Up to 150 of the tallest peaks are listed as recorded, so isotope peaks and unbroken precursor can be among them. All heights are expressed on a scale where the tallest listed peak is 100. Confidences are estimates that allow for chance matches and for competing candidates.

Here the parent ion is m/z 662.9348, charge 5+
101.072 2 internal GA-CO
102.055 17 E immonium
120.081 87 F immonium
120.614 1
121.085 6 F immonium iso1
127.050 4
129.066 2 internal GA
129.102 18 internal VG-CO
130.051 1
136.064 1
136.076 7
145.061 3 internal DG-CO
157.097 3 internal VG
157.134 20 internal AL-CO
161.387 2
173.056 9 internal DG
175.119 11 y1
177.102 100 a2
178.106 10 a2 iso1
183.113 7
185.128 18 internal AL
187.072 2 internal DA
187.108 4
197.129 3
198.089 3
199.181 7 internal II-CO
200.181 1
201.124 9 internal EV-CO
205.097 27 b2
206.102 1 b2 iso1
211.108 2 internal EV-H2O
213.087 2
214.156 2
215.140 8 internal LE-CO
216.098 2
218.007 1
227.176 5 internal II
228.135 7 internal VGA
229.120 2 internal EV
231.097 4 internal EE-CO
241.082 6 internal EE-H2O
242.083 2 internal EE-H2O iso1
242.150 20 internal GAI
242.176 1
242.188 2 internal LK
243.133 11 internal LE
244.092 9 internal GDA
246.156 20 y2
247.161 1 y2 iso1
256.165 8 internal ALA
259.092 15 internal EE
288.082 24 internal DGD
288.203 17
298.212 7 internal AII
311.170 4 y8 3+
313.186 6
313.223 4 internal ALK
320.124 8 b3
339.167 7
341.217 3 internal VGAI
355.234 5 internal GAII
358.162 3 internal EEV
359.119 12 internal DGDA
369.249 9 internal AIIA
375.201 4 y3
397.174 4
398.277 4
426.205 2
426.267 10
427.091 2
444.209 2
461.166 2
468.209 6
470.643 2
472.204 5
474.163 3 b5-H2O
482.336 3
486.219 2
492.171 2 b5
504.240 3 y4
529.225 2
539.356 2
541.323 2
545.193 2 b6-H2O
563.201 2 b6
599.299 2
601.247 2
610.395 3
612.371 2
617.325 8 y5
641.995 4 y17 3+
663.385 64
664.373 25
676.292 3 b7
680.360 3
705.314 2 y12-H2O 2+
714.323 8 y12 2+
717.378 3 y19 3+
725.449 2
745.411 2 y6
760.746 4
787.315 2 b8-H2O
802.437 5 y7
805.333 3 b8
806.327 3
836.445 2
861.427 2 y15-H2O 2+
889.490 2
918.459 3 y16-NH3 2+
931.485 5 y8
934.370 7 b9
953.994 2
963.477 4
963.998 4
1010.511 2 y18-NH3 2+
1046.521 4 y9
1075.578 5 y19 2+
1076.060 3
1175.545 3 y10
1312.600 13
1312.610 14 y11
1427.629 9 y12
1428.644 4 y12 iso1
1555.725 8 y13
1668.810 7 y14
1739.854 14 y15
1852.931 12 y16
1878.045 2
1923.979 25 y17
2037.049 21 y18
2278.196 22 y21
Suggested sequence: GFDGDALEEVGAIIALALKN[+0.9840]HEDEGKLEEAR (firm)
PTMs: deamidation on N20; Molecular formula: C143H228N38O52; Share of listed intensity explained: 75%; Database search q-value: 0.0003; Stretches of unproven order: G1-F2, G4-D5, G11-A12

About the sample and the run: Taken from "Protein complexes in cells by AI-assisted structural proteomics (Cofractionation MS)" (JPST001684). Source species: Bacillus subtilis subsp. subtilis str. 168. B. subtilis 168 cells crosslinked in cell with DSSO or untreated, lysed, native size-exclusion co-fractionation, trypsin digestion, C18 cleanup; label-free LC-MS/MS on Q Exactive HF with Ultimate 3000, 90 min gradient; MaxQuant peak lists. Experimental condition: strain: 168. Peptides were generated by digestion with trypsin.